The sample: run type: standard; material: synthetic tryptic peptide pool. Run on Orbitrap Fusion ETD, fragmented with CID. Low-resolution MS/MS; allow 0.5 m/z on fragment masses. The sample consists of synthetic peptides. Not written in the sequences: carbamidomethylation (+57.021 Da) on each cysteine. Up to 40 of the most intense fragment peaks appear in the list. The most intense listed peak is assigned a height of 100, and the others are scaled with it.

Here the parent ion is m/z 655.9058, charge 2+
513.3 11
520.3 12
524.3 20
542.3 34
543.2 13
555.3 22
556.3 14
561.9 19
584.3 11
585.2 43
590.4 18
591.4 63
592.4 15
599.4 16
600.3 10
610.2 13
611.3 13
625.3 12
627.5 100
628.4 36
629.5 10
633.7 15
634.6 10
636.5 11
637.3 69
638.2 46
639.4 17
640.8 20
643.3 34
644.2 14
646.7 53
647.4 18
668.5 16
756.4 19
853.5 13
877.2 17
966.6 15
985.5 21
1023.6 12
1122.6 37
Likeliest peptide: VLITGALGQLGVGL
Confidence: 99%
Modifications: none; Chemical formula: C60H107N15O17; Error: +0.1 ppm; Intensity explained: 27%; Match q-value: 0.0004; Observed mass: 1309.797 Da; Cleavage: one end was not made by the enzyme; Residues the ladder does not order: V1-I3, T4-A6, G8-Q9, G13-L14
Explained peaks: b6 555.3 | y7 643.3 | y7 M+1 644.2 | parent-H2O++ 646.7 | b7 668.5 | y8 756.4 | b9 853.5 | b10 966.6 | y11 985.5 | b11 1023.6 | b12 1122.6